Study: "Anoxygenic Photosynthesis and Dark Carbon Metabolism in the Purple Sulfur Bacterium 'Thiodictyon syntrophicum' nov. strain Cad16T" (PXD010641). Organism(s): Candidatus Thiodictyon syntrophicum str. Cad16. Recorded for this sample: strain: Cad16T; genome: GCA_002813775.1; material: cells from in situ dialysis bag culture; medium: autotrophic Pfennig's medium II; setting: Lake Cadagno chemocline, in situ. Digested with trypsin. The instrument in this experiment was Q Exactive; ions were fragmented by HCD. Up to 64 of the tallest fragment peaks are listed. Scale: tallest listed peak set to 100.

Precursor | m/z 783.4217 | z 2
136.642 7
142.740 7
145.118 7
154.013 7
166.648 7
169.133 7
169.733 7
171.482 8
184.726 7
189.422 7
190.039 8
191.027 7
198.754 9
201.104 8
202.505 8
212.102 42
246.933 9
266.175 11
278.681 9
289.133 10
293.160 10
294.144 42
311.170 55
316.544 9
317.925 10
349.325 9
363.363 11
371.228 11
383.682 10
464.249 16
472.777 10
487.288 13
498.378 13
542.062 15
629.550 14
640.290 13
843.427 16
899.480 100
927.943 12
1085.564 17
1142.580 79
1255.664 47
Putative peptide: NPVIGWPGDLEQLK
Confidence: fairly confident, 90%
Error: +2.5 ppm; Matched intensity: 60%; Backbone bonds with an ion: 5 of 13; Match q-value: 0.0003; From protein: Peptidase M16 (THSYN_19610, A0A2K8UBG6); Organism: Candidatus Thiodictyon
Fragment matches: y8 = 899.480; y10 = 1142.580; b3 = 311.170; y11 = 1255.664; b3-NH3 = 294.144; b2 = 212.102; y9 = 1085.564; b5-NH3 = 464.249; int(PGDLEQ) = 640.290; y3-NH3 = 371.228; b3-H2O = 293.160